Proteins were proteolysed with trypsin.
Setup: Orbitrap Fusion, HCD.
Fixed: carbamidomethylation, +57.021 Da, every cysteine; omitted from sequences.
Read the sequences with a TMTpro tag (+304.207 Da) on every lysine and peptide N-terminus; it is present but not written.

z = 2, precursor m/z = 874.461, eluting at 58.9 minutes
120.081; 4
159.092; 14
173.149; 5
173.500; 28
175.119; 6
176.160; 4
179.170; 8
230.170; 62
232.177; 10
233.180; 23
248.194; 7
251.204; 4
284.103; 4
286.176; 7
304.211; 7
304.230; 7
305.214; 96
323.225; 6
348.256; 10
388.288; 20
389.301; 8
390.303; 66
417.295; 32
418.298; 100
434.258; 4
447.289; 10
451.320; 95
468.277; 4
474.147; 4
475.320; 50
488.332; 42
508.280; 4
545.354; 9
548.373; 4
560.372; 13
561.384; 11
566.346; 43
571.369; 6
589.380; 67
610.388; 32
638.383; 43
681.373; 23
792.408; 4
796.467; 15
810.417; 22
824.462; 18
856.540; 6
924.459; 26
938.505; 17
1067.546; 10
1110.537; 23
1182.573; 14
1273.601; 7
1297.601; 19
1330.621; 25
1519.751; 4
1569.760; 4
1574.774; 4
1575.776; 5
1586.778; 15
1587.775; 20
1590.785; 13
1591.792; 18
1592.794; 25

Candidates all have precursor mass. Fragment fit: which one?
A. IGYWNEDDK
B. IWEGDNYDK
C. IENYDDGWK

Choice A, IGYWNEDDK.

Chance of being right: 99%
Peak annotations: immonium W (159.092); cleaved tag (305.214); a1 (390.303); b1 (418.298); y1 (451.320); int(NEDD) (474.147); b2 (475.320); y2 (566.346); a3 (610.388); b3 (638.383); y3 (681.373); y4-H2O (792.408); a4 (796.467); y4 (810.417); b4 (824.462); y5 (924.459); b5 (938.505); b6 (1067.546); y6 (1110.537); b7 (1182.573); y7 (1273.601); b8 (1297.601); y8 (1330.621)